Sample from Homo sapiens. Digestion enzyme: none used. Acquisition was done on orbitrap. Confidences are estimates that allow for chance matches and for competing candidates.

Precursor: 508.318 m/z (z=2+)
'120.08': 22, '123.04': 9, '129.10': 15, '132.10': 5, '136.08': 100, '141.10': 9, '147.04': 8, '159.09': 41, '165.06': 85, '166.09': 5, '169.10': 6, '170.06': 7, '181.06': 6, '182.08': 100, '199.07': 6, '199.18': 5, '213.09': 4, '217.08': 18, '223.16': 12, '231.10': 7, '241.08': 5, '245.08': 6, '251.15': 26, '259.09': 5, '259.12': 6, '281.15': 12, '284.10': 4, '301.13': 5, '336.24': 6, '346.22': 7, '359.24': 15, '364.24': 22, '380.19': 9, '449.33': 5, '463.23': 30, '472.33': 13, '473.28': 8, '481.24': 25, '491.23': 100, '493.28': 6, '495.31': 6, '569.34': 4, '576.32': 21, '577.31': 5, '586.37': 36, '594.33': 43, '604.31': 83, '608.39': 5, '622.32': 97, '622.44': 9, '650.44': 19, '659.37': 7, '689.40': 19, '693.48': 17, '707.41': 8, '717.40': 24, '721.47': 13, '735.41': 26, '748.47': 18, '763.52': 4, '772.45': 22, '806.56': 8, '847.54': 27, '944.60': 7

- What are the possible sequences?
  APVARLLIY
How sure: 0.99

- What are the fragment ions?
    182.08 y1
  748.47 y6
  847.54 y7
  944.60 y8
  169.10 b2
  495.31 b5
  608.39 b6
  721.47 b7
  141.10 a2
  693.48 a7
  650.44 internal PVARLL
  136.08 Y immonium